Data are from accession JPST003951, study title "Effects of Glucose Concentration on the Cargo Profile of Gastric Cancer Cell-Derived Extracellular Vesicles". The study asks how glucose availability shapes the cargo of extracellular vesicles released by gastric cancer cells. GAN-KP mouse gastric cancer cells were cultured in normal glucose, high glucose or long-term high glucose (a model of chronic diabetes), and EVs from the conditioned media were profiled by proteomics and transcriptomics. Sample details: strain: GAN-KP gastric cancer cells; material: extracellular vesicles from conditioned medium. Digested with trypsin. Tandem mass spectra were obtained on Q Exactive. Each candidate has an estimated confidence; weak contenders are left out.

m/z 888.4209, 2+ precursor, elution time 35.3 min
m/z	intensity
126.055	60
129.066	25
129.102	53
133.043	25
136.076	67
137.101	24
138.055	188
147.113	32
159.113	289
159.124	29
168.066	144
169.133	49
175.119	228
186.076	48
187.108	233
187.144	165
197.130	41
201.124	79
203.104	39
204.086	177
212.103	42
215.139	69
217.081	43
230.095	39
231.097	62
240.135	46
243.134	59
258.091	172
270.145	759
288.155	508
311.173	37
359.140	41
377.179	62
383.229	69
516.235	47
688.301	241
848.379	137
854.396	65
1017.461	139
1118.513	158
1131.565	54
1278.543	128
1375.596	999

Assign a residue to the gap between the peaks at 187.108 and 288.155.
Measured gap 101.047 versus residue mass 101.048: a match to threonine (T).

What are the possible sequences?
{"SVTLPC(cam)TYNTYVSDR": 0.99}

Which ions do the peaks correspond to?
175.119 = y1 +R, 377.179 = y3 +SD, 854.396 = y7, 1017.461 = y8 +Y, 1118.513 = y9 +T, 1278.543 = y10 +C(cam), 1375.596 = y11 +P, 688.301 = y11++, 187.108 = b2 +SV, 288.155 = b3 +T, 270.145 = b3-H2O, 383.229 = b4-H2O, 159.113 = a2, 187.144 = internal-TL-CO, 197.130 = internal-TL-H2O, 201.124 = internal-VT, 215.139 = internal-TL, 230.095 = internal-PC(cam)-CO, 258.091 = internal-PC(cam), 359.140 = internal-PC(cam)T, 133.043 = immonium C(cam), 136.076 = immonium Y

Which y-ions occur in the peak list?
y1, y3, y7, y8, y9, y10 and y11.

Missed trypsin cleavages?
None were missed.

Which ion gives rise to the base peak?
m/z 1375.596 = y11; the last 11 residues (PCTYNTYVSDR), charge 1+.